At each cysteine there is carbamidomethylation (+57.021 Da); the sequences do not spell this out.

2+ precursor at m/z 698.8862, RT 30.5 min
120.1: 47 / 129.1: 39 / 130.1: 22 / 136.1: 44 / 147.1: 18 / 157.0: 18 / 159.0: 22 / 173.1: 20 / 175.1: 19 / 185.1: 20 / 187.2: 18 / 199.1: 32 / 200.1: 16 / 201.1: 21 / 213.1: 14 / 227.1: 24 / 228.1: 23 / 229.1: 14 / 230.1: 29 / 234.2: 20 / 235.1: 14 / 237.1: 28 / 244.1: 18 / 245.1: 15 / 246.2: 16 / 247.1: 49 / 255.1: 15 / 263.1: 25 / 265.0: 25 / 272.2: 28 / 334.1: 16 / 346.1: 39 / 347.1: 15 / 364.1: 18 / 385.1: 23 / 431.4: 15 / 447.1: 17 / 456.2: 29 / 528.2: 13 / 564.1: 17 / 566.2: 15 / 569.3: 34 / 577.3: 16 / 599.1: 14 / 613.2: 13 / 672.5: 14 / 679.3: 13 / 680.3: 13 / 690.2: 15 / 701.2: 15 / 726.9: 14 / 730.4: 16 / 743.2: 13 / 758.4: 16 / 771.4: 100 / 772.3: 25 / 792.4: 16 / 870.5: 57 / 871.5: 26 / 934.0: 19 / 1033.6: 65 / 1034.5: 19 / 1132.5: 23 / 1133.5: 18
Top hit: YTVYVAMIALPR
Certainty: 99%
Modifications: none
Elemental formula: C66H105N15O16S
Monoisotopic mass: 1395.7584 Da
Explained intensity: 45%
Backbone bonds with an ion: 9 of 11
Source protein: 26S proteasome non-ATPase regulatory subunit 6 (Rpn7, Q9V3G7)
Protein positions: 222-233
Taxon: Drosophila melanogaster
Neutral mass: 1395.758 Da
Peaks accounted for: 157.0 = y1-H2O | 175.1 = y1 | 237.1 = a2 | 247.1 = b2-H2O | 255.1 = y2-NH3 | 265.0 = b2 | 272.2 = y2 | 346.1 = b3-H2O | 364.1 = b3 | 385.1 = y3 | 456.2 = y4 | 569.3 = y5 | 679.3 = b6-H2O | 771.4 = y7 | 772.3 = y7 iso1 | 870.5 = y8 | 871.5 = y8 iso1 | 1033.6 = y9 | 1034.5 = y9 iso1 | 1132.5 = y10 | 1133.5 = y10 iso1

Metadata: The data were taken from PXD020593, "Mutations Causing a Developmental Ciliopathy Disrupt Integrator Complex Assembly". Species in the dataset: Drosophila melanogaster and Homo sapiens. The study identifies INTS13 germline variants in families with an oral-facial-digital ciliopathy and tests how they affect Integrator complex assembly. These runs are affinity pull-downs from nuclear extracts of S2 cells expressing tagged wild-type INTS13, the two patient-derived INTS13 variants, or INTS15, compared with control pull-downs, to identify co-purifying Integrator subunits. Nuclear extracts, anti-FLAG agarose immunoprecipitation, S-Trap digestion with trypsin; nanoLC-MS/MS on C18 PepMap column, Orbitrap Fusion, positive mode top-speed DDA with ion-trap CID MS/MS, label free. Experimental condition: strain: S2. Proteolysis was carried out with trypsin. What were the spectra measured on? Orbitrap Fusion. Expect fragment mass errors of up to 0.5 m/z.